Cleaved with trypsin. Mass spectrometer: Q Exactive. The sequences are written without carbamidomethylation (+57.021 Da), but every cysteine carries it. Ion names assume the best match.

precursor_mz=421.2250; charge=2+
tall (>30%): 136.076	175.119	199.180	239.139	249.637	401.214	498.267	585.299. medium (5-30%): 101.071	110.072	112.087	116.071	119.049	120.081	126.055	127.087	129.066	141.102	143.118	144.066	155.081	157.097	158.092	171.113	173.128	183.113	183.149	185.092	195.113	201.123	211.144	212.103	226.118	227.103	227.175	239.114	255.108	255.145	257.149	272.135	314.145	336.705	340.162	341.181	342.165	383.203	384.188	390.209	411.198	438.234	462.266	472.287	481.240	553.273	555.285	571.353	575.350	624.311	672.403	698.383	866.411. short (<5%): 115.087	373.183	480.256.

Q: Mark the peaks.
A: {"175.119": "y1", "401.214": "y3", "498.267": "y4", "249.637": "y4++", "585.299": "y5", "698.383": "y6", "144.066": "b1", "257.149": "b2", "158.092": "y1-NH3", "383.203": "y3-H2O", "384.188": "y3-NH3", "480.256": "y4-H2O", "481.240": "y4-NH3", "341.181": "y6-NH3++", "239.139": "b2-H2O", "116.071": "a1", "157.097": "internal SP-CO", "173.128": "internal IS-CO", "183.113": "internal IS-H2O", "185.092": "internal SP", "195.113": "internal PP", "201.123": "internal IS", "227.103": "internal PE", "112.087": "Imm-R-NH3"}

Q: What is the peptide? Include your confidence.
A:
* (+42.01)-TISPPER, probability 99%

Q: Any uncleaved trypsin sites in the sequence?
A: No missed cleavages.

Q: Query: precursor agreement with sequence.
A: The mass error is +1.6 ppm, as the calculated m/z is 421.2243.